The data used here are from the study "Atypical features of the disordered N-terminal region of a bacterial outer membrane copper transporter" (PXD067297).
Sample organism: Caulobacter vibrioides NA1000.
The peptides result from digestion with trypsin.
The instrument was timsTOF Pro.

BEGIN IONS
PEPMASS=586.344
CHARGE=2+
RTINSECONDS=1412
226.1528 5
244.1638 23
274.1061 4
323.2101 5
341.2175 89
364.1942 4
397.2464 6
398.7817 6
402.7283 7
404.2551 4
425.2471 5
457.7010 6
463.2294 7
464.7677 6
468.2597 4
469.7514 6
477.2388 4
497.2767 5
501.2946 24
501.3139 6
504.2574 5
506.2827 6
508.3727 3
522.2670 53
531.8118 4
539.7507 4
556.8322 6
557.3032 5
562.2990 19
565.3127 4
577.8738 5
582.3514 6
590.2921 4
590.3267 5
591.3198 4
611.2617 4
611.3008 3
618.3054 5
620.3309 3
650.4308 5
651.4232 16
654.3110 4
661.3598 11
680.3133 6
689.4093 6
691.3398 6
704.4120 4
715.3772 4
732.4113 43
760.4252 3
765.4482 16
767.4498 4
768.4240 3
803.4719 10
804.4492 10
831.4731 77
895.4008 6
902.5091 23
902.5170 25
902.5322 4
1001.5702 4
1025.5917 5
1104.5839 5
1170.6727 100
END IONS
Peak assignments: 244.1638 = y2, 341.2175 = y3, 650.4308 = y6, 765.4482 = y7, 902.5091 = y8, 1001.5702 = y9, 501.2946 = y9^2, 522.2670 = b5, 732.4113 = b7, 831.4731 = b8, 464.7677 = b9^2, 1025.5917 = b10, 226.1528 = y2-18, 323.2101 = y3-18, 504.2574 = b5-18, 704.4120 = a7, 463.2294 = int. HDPI
Candidate peptides:
1. AVVHDPIVPPK | confident, 99%
Theoretical neutral mass: 1170.6761 Da; Share of listed intensity explained: 51%; Protein: Lipid A biosynthesis lauroyl acyltransferase (CCNA_02333, A0A0H3C8T4); Residues: 248-258; Protein's organism: Caulobacter vibrioides; Measured neutral mass: 1170.673 Da; Order not shown by the fragments: A1-V2, P6-I7